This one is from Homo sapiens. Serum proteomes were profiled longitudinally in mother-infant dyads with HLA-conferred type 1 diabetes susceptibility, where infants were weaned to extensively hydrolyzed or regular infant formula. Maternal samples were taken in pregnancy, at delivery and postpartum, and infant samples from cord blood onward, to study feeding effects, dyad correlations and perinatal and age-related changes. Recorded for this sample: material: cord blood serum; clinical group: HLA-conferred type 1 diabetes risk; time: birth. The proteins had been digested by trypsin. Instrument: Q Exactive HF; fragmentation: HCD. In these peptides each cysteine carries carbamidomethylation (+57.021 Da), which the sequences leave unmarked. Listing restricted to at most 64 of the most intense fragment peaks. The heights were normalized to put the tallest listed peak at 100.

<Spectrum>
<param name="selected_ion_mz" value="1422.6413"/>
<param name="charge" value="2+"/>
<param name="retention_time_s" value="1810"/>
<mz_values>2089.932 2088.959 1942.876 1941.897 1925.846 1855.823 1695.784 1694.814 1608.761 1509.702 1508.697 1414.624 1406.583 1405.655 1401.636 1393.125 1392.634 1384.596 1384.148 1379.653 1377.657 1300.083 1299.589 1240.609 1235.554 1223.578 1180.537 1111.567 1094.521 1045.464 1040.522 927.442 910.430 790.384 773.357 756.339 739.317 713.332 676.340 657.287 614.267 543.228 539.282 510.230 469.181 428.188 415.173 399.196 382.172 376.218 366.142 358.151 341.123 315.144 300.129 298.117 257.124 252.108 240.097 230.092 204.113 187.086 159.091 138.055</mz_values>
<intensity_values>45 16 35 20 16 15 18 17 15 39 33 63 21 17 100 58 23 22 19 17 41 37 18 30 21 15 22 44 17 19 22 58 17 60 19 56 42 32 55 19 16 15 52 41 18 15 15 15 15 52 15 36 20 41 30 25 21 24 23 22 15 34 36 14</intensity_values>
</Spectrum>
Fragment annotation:
376.218 → y3+
539.282 → y4+
676.340 → y5+
790.384 → y6+
927.442 → y7+
1040.522 → y8+
1111.567 → y9+
1240.609 → y10+
1377.657 → y11+
1508.697 → y12+
1694.814 → y14+
1941.897 → y16+
2088.959 → y17+
1094.521 → y18++
230.092 → b1+
358.151 → b2+
543.228 → b4+
756.339 → b6+
773.357 → y6-NH3+
910.430 → y7-NH3+
1223.578 → y10-NH3+
1235.554 → y21-NH3++
1299.589 → y22-NH3++
341.123 → b2-NH3+
469.181 → b3-NH3+
739.317 → b6-NH3+
252.108 → int. HN
257.124 → int. QQ
300.129 → int. QGN
399.196 → int. QGNV
415.173 → int. NHY
428.188 → int. QQGN
159.091 → immonium W
1300.083 → y22-NH3++ isotope
1509.702 → y12+ isotope
Candidates, best first:
* [Carbamyl]-WQQGNVFSCSVMHEALHNHYTQK, likely, 70%